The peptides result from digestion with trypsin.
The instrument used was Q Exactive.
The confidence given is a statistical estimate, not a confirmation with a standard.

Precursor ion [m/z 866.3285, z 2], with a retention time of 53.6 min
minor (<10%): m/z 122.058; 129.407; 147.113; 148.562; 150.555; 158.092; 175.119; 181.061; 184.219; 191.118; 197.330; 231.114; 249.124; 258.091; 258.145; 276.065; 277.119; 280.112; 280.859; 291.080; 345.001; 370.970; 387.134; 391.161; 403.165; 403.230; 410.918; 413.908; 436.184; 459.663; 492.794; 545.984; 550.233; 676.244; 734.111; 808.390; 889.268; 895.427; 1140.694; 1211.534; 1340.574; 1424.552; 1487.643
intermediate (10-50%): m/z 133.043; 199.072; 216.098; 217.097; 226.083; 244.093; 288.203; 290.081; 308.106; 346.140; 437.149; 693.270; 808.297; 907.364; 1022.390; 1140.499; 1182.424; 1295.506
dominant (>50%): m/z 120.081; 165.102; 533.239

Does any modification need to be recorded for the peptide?
Yes, carbamidomethylation on C2, carbamidomethylation on C5, carbamidomethylation on C9 and carbamidomethylation on C11.

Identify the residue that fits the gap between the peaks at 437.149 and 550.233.
The spacing of 113.084 matches leucine or isoleucine (L/I), whose residue mass is 113.084.

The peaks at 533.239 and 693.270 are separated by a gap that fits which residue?
The distance between the peaks is 160.031, which fits the residue mass of cysteine (C) with carbamidomethylation, 160.031.

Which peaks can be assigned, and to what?
Imm-F at 120.081; Imm-C(cam) at 133.043; y1 at 147.113; internal C[Carbamidomethyl]P at 258.091; y2-H2O at 258.145; internal C[Carbamidomethyl]D at 276.065; a2 at 280.112; internal C[Carbamidomethyl]E at 290.081; b2 at 308.106; internal PC[Carbamidomethyl]E at 387.134; internal C[Carbamidomethyl]EL at 403.165; y3 at 436.184; b3 at 437.149; y4 at 533.239; b4 at 550.233; y5-NH3 at 676.244; y5 at 693.270; y6 at 808.297; y7 at 907.364; y8 at 1022.390; y9 at 1182.424; y10 at 1295.506; y11 at 1424.552

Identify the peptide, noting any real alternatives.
{"FC[Carbamidomethyl]ELC[Carbamidomethyl]DVDC[Carbamidomethyl]PC[Carbamidomethyl]EK": 0.99}

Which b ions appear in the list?
b2, b3 and b4.

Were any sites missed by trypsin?
None present.